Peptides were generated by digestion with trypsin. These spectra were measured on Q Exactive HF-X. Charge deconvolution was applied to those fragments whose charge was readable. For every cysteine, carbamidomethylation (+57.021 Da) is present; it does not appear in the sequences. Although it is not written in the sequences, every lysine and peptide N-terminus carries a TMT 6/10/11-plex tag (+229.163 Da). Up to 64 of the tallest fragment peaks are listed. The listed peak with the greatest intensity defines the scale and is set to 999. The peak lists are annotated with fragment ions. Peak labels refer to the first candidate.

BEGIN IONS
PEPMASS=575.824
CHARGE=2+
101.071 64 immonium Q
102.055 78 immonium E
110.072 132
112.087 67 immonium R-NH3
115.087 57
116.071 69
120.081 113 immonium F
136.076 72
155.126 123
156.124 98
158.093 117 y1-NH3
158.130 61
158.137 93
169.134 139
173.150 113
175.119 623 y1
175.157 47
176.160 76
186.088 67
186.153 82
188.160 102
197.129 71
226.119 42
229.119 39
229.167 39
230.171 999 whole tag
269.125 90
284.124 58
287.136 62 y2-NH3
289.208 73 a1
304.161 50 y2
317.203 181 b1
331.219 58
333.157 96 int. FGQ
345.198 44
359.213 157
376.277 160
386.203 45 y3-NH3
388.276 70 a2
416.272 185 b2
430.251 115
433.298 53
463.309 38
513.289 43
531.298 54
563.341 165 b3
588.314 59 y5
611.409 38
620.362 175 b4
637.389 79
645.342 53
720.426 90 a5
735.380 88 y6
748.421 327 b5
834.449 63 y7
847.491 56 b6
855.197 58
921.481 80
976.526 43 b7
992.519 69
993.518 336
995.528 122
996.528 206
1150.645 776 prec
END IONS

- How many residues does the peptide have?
  It contains 8 residues.

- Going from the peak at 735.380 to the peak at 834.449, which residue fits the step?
  Gap of 99.069 observed, consistent with residue mass 99.068 for valine (V).

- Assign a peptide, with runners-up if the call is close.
  * SVFGQVER (prob. 99%)